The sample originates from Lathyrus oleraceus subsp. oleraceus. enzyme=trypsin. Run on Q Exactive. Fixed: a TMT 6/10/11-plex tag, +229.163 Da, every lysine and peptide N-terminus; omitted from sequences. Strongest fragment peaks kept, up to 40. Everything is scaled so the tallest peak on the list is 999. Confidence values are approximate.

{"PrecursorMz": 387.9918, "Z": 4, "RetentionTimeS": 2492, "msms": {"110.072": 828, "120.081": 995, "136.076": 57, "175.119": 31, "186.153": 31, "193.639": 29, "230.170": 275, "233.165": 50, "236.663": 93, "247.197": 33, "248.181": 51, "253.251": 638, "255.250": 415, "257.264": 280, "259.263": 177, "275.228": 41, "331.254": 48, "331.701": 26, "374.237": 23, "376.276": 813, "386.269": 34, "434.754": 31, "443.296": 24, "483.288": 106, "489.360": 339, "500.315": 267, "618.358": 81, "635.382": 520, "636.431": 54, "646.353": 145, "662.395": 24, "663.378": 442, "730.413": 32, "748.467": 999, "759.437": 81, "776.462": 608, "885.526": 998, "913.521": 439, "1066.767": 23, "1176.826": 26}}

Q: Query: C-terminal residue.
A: Lysine, i.e. K.

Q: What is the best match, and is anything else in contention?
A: RNYLHFIK (almost certain)

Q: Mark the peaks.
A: {"748.467": "a_4", "885.526": "a_5", "120.081": "imm F", "110.072": "imm H", "376.276": "y_1", "776.462": "b_4", "635.382": "a_3", "663.378": "b_3", "913.521": "b_5", "489.360": "y_2", "230.170": "cleaved tag", "500.315": "b_2", "646.353": "b_3-NH3", "483.288": "b_2-NH3", "759.437": "b_4-NH3", "136.076": "imm Y", "636.431": "y_3", "386.269": "b_1", "193.639": "b_1++"}

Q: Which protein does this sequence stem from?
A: Small ribosomal subunit protein uS17 (KIW84_041186, A0A9D4X9J8, Pisum sativum), residues 297 to 304; number of other genes with the same peptide: 22.

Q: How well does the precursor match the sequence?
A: Theory gives m/z 387.9908; the error is then +2.5 ppm.

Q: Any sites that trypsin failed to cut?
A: After R1; 1 in total.

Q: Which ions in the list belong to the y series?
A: y1, y2 and y3.